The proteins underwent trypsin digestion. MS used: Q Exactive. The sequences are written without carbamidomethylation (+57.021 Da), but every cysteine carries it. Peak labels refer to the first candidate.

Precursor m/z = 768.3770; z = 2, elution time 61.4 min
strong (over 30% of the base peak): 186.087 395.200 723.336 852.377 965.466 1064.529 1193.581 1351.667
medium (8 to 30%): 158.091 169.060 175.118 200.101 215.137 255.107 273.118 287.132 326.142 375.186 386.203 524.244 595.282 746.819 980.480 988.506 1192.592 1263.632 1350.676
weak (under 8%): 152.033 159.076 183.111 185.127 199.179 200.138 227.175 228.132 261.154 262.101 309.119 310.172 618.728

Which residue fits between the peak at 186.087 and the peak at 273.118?
The step is 87.031; serine (S) has residue mass 87.032 and matches it.

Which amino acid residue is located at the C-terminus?
Arginine [R].

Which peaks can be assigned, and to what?
175.12 [y1], 395.20 [y3], 524.24 [y4], 595.28 [y5], 723.34 [y6], 852.38 [y7], 965.47 [y8], 1064.53 [y9], 1192.59 [y10], 1263.63 [y11], 1350.68 [y12], 186.09 [b2], 273.12 [b3], 169.06 [b2-17], 255.11 [b3-18], 326.14 [b4-18], 158.09 [a2], 159.08 [internal SA], 200.10 [internal AQ], 200.14 [internal QV-28], 228.13 [internal QV], 287.13 [internal QSA], 386.20 [internal SAQV]

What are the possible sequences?
GQSAQVLEQAEGYR (99%)